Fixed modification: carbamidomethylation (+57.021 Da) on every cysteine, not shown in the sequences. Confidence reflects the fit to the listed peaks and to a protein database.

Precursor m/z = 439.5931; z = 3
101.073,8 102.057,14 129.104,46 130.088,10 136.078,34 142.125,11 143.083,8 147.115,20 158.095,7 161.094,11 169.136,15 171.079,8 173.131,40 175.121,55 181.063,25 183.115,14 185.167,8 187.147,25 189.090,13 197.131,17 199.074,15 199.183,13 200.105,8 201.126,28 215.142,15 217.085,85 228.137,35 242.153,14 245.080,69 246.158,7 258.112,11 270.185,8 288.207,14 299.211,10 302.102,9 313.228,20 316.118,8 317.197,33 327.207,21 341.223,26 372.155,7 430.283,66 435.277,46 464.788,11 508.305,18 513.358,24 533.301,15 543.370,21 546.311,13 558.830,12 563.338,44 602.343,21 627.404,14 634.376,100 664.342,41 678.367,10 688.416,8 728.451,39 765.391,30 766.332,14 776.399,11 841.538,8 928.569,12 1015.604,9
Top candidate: ISTSSITNPIKR
Certainty: 90%
Elemental formula: C56H101N17O19
Precursor mass error: +8.7 ppm
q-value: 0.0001
Neutral mass: 1315.757 Da
Order taken from the database: P9-K11
Annotation:
  158.095 y1-NH3
  173.131 a2
  175.121 y1
  183.115 b2-H2O
  201.126 b2
  464.788 y8^2+
  508.305 y9^2+
  513.358 y4
  558.830 y10^2+
  602.343 y11^2+
  627.404 y5
  728.451 y6
  841.538 y7
  928.569 y8
  1015.604 y9
Another precursor seems to contribute: DEAQFIR [z=2] - b2 245.080, y2 288.207, b3 316.118, y3 435.277, y4 563.338, y5 634.376

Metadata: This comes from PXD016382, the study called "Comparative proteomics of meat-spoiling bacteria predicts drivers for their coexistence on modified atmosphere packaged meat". Sample conditions: material: bacterial cells; medium: meat simulation medium; time: exponential growth phase. Proteolysis: trypsin. Spectra were recorded on Q Exactive HF-X using HCD fragmentation.